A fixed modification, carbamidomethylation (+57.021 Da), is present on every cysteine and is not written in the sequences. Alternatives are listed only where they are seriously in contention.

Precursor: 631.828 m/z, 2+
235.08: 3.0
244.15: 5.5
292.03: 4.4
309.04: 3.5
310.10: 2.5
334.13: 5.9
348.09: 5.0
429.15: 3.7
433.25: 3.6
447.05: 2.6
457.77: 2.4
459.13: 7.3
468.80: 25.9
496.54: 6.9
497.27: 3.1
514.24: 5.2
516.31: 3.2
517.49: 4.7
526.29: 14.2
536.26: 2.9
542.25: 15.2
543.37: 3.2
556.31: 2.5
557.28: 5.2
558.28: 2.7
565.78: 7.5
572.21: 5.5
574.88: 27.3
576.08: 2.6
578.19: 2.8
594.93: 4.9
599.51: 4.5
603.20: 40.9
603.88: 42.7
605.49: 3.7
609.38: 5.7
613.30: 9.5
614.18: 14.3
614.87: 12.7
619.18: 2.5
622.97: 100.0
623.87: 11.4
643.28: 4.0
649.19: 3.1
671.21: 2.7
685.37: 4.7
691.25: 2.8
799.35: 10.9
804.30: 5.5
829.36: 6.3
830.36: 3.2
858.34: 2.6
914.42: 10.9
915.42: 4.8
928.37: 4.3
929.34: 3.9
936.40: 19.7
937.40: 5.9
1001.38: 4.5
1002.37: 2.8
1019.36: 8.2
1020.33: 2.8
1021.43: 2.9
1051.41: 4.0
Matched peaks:
| m/z | ion |
|---|---|
| 244.15 | y2 +PK |
| 459.13 | y4 +SQ |
| 572.21 | y5 +L |
| 685.37 | y6 +L |
| 799.35 | y7 +N |
| 936.40 | y8 +H |
| 468.80 | y8 2+ |
| 1051.41 | y9 +D |
| 526.29 | y9 2+ |
| 574.88 | y10 2+ +P |
| 578.19 | b5 |
| 691.25 | b6 +L |
| 804.30 | b7 +L |
| 1019.36 | b9 +SQ |
| 309.04 | b3-H2O |
| 447.05 | b4-NH3 |
| 1001.38 | b9-H2O |
| 622.97 | parent-H2O 2+ |
| 937.40 | y8 isotope |
| 1020.33 | b9 isotope |
Candidate: NPDHNLLSQPK - very strong
Modifications: none
Molecular formula: C54H87N17O18
Monoisotopic mass: 1261.6415 Da
Matched intensity: 47%
Cleavages seen: 8 of 10
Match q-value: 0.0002
Stretches of unproven order: S8-Q9, P10-K11

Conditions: Spectra were acquired by CID fragmentation; the instrument was Orbitrap Fusion ETD. The fragment scans are low resolution (about ±0.5 m/z). Source: synthetic peptides.